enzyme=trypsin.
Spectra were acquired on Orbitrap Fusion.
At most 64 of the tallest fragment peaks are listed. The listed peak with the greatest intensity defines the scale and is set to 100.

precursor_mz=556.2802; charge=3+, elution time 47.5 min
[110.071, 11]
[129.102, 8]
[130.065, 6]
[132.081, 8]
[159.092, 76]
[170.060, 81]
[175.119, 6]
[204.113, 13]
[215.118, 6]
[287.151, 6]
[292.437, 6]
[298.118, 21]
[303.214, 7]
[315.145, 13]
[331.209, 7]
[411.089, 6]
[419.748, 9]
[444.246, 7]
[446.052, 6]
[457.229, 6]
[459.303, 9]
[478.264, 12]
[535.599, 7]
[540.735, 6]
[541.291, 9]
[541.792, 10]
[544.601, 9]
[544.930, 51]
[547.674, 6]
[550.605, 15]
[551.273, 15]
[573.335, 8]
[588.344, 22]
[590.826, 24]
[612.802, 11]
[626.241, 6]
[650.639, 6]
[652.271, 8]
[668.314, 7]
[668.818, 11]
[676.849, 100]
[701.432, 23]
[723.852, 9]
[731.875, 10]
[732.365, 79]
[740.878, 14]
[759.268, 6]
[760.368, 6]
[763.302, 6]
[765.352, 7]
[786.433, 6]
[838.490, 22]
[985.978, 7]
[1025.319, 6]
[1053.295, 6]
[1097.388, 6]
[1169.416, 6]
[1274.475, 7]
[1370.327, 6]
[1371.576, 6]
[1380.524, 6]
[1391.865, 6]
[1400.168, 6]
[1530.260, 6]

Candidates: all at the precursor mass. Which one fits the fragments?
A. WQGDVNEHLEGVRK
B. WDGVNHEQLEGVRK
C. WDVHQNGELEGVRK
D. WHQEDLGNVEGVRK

A
Totals of matched b and y ions: 11 for A, 5 for B, 6 for C and 4 for D.

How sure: 0.99
Peak labels: 110.07 = immonium H | 129.10 = y1-H2O | 159.09 = immonium W | 287.15 = a2 | 298.12 = b2-NH3 | 303.21 = y2 | 315.15 = b2 | 419.75 = y7(2+) | 459.30 = y4 | 541.29 = y9(2+) | 541.79 = y9(2+) 13C | 550.61 = parent-NH3(3+) | 588.34 = y5 | 590.83 = y10(2+) | 676.85 = y12(2+) | 701.43 = y6 | 731.88 = y13-H2O(2+) | 732.37 = y13-NH3(2+) | 740.88 = y13(2+) | 838.49 = y7